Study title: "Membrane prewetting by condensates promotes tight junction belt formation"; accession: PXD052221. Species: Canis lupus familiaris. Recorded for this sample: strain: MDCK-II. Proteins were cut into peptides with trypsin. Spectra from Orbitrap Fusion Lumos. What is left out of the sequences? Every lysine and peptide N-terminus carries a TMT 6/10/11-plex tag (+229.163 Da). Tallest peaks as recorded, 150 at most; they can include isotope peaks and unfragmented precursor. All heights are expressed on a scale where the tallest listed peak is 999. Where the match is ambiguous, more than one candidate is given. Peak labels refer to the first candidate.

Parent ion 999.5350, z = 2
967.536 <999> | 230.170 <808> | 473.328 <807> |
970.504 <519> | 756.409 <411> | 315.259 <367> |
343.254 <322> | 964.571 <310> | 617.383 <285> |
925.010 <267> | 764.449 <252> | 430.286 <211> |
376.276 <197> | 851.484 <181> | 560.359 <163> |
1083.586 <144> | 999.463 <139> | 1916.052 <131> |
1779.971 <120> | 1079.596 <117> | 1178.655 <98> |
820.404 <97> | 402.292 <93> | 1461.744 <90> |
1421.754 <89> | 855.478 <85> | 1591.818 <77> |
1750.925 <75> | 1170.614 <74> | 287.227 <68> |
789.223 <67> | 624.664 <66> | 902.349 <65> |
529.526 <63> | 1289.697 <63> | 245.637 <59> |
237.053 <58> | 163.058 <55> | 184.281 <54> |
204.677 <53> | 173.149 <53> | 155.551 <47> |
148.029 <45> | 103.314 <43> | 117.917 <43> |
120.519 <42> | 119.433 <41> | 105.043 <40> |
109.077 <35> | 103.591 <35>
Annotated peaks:
376.28  y1 +K
473.33  y2 +P
560.36  y3 +S
617.38  y4 +G
764.45  y5 +F
851.48  y6 +S
964.57  y7 +L
1079.60  y8 +D
1178.66  y9 +V
1421.75  y11 +QD
343.25  b1 +I
430.29  b2 +S
820.40  b5 +M[Oxidation]QD
1591.82  y13-CH4SO
756.41  b5-CH4SO
855.48  b6-CH4SO
970.50  b7-CH4SO
1083.59  b8-CH4SO
1170.61  b9-CH4SO
1461.74  b12-CH4SO
315.26  a1
402.29  a2
967.54  precursor-CH4SO²⁺
230.17  whole tag
Suggested sequence: ISM[Oxidation]QDVDLSFGSPK
Posterior probability: 0.99
Other candidates: -
Molecular formula: C82[13C]8H146N18[15N]2O28S; Monoisotopic mass: 1997.0545 Da; Precursor error: +0.5 ppm; Bond coverage: 12 of 13; Observed mass: 1997.055 Da; Order not shown by the fragments: Q4-D5